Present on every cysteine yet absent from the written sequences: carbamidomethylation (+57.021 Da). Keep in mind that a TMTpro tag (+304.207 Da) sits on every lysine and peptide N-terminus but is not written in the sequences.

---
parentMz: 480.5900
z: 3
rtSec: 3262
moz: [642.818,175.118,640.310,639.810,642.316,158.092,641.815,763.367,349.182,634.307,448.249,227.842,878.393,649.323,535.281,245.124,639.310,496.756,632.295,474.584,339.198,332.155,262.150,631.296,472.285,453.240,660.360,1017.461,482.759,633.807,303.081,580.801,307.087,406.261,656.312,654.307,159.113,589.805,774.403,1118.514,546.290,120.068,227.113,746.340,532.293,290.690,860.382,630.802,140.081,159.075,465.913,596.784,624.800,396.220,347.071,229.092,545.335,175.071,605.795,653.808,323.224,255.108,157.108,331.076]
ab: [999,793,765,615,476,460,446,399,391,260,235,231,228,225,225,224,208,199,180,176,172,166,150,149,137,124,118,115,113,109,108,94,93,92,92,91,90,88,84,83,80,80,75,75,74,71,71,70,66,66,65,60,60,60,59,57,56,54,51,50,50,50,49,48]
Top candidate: TRN[+0.9840]NNSVSSR
Assignment confidence: 99%
Mods: deamidation on N3 | Theoretical neutral mass: 1438.7449 Da | Error: +2.3 ppm | Precursor neutral mass: 1438.748 Da | Order not fixed by the main ion series: none
Fragment assignments: y1-H2O 157.108, y1-NH3 158.092, int. SS 175.071, y1 175.118, int. NN 229.092, y2-NH3 245.124, y2 262.150, y3-NH3 332.155, b3^2 339.198, y3 349.182, b4^2 396.220, b1 406.261, y4 448.249, b5^2 453.240, precursor-H2O^3 474.584, b6^2 496.756, y5 535.281, b2-NH3 545.335, b7^2 546.290, b8-H2O^2 580.801, b8^2 589.805, y6-NH3 632.295, y6 649.323, b3-NH3 660.360, y7-NH3 746.340, y7 763.367, b4-NH3 774.403, y8-H2O 860.382, y8 878.393, y9-NH3 1017.461

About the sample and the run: Organism(s): Homo sapiens. Sample conditions: method: TMTpro 18-plex, Orbitrap HCD MS2. Proteolysis was carried out with trypsin. Fragmentation | HCD.